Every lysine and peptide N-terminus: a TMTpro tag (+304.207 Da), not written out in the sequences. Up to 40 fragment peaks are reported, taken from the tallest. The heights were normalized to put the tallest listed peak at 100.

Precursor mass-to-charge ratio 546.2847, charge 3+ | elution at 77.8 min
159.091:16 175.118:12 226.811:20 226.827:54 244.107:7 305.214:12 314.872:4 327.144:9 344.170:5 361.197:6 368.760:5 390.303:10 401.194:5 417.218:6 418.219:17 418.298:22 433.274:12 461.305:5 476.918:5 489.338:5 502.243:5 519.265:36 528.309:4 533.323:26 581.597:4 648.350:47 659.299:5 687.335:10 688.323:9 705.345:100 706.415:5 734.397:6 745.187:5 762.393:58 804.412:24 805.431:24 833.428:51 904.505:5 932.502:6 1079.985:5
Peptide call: LDDNAVWTGWR (confidence 99%)
Modifications: only the fixed ones; Calculated mass: 1635.8330 Da; Intensity explained: 77%; Bond coverage: 10 of 10; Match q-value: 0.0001
Fragment matches:
- 159.091: Imm-W
- 175.118: y1
- 244.107: internal GW
- 305.214: cleaved tag
- 344.170: y2-NH3
- 361.197: y2
- 390.303: a1
- 401.194: y3-NH3
- 418.219: y3
- 418.298: b1
- 502.243: y4-NH3
- 519.265: y4
- 533.323: b2
- 648.350: b3
- 687.335: y5-H2O
- 688.323: y5-NH3
- 705.345: y5
- 734.397: a4
- 762.393: b4
- 804.412: y6
- 805.431: a5
- 833.428: b5
- 904.505: a6
- 932.502: b6

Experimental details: Protein digestion was performed with trypsin. Data were collected on Orbitrap Fusion Lumos.